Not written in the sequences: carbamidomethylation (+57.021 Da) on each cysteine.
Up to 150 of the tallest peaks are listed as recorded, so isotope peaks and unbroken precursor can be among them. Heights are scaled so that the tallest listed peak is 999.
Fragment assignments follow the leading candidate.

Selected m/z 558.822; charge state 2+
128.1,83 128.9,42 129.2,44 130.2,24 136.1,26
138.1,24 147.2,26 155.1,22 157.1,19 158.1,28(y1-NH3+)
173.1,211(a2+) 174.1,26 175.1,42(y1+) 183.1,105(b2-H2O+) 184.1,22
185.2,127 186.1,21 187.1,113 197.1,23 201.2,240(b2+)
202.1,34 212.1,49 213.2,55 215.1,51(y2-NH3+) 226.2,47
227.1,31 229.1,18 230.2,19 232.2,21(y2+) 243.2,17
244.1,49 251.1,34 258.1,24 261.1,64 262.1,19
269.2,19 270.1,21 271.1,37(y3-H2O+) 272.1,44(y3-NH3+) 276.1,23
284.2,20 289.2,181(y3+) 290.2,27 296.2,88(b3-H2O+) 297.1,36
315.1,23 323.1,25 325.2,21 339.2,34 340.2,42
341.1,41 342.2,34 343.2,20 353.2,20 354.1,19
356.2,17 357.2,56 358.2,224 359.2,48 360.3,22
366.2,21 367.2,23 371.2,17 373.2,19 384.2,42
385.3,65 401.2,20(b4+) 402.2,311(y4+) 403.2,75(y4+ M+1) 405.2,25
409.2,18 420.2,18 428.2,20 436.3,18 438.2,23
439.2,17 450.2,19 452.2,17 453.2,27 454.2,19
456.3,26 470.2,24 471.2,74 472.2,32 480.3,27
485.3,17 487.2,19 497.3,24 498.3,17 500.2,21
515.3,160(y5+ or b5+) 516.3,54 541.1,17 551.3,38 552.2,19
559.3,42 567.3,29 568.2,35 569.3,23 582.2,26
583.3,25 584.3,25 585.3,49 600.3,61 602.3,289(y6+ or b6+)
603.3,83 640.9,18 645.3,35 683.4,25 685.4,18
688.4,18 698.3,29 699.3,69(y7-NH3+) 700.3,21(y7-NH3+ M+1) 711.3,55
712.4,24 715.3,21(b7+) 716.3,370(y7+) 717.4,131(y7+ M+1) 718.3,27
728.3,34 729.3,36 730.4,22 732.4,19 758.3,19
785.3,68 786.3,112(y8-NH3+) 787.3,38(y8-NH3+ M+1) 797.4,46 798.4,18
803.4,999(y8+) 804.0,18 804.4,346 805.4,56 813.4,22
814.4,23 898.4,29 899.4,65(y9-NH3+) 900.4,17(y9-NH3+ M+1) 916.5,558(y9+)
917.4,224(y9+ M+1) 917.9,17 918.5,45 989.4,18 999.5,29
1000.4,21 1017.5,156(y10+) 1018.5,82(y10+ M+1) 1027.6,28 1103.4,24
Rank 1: VTLSNSIIGGR
Confidence in the match: confident, 99%
Also possible: nothing close
Mods: none; Theoretical neutral mass: 1115.6299 Da; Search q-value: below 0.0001; Residues whose order the peaks leave open: N5-I7

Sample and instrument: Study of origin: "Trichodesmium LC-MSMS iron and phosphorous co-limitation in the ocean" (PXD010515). In terms of species, the sample is from Trichodesmium erythraeum IMS101. Recorded for this sample: strain: IMS101. The proteins had been digested by trypsin. Data acquired on Orbitrap Fusion. MS2 resolution: low (0.5 m/z tolerance).